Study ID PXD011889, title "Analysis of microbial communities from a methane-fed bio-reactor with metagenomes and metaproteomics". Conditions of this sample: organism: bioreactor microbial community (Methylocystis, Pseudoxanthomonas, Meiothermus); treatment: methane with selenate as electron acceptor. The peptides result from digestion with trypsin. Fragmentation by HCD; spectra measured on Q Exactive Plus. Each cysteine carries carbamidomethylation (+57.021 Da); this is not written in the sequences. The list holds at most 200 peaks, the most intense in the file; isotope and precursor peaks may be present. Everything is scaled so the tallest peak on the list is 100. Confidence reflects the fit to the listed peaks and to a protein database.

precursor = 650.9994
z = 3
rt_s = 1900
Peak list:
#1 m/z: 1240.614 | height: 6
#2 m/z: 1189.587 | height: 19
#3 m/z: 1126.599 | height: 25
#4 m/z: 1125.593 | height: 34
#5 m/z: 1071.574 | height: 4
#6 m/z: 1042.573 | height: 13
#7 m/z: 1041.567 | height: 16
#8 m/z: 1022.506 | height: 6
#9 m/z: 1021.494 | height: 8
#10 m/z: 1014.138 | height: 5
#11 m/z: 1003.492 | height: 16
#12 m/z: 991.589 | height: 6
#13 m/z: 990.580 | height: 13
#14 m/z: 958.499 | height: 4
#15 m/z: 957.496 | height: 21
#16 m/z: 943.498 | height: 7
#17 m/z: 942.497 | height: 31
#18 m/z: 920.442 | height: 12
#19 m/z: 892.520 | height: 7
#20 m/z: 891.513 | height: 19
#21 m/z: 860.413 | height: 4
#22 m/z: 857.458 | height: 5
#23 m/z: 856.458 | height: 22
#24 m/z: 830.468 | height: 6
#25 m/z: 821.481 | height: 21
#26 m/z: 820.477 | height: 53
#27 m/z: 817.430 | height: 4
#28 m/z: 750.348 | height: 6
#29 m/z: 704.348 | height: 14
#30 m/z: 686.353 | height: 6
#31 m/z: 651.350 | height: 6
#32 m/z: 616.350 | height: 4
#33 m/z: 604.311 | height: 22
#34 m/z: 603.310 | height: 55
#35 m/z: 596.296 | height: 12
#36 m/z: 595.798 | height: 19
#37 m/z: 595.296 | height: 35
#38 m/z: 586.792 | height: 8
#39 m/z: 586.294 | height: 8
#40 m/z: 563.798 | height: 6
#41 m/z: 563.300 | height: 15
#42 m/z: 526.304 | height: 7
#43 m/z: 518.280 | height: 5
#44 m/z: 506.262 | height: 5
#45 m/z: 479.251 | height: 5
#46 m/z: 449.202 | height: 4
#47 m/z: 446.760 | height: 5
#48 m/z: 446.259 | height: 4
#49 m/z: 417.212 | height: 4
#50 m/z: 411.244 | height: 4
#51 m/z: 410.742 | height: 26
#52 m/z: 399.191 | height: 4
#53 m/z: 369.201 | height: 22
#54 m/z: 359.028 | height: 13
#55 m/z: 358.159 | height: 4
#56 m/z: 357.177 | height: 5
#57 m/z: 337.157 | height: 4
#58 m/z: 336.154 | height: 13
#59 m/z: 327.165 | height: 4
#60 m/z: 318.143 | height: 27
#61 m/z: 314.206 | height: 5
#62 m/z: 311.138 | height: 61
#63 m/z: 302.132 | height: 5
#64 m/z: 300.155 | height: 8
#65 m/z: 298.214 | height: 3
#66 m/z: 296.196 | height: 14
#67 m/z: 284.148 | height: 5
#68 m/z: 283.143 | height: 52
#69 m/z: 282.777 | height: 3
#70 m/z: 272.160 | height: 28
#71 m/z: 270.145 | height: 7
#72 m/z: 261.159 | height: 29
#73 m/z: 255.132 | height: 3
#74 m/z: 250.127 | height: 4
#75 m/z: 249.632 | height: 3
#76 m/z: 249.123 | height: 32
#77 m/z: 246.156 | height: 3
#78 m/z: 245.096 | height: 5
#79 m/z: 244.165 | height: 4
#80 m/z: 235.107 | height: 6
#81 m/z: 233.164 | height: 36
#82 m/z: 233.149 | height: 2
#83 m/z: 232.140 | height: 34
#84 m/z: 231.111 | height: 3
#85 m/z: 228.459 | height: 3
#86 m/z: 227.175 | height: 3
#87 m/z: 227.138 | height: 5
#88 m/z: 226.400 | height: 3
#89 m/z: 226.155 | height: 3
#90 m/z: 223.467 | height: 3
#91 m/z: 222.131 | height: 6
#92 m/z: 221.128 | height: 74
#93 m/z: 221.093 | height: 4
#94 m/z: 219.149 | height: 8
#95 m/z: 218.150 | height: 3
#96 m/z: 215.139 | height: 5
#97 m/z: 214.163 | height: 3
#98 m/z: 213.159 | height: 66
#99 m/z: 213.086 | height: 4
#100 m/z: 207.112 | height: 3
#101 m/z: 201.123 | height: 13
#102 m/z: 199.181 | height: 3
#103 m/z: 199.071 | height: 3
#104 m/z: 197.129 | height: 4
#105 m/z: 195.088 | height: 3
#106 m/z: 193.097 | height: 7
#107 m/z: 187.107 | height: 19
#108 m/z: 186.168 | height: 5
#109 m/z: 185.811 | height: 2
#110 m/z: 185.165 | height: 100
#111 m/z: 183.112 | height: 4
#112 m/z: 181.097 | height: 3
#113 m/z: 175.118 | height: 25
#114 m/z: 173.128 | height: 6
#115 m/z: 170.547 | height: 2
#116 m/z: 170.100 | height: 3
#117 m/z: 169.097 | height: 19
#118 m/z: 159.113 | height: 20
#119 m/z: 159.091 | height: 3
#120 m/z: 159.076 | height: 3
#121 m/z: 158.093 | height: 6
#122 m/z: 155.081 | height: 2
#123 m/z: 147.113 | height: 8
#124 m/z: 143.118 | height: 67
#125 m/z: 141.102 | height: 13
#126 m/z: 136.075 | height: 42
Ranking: {"IVTFSVDPATGLM[+15.9949]PHHGR": "high, 99%"}
Modifications: oxidation on M13 | Formula: C86H135N25O25S | Intensity explained: 41% | Cleavages seen: 10 of 17 | Neutral mass: 1949.976 Da
What each peak is: 158.093: y1-NH3 | 175.118: y1 | 185.165: a2 | 186.168: a2 M+1 | 213.159: b2 | 214.163: b2 M+1 | 232.140: y2 | 270.145: PAT internal | 272.160: TGL internal | 296.196: b3-H2O | 302.132: SVD internal | 314.206: b3 | 318.143: TFS-H2O internal | 327.165: PATG internal | 336.154: TFS internal | 337.157: TFS internal M+1 | 369.201: y3 | 449.202: FSVD internal | 563.300: y11-CH4SO^2 | 563.798: y11-CH4SO^2 M+1 | 595.296: y11^2 | 595.798: y11^2 M+1 | 596.296: y11^2 M+2 | 603.310: y5 | 604.311: y5 M+1 | 750.348: y6 | 920.442: y8 | 957.496: y9-CH4SO | 958.499: y9-CH4SO M+1 | 1003.492: y9-H2O | 1021.494: y9 | 1022.506: y9 M+1 | 1125.593: y11-CH4SO | 1126.599: y11-CH4SO M+1 | 1189.587: y11 | 1240.614: y12-CH4SO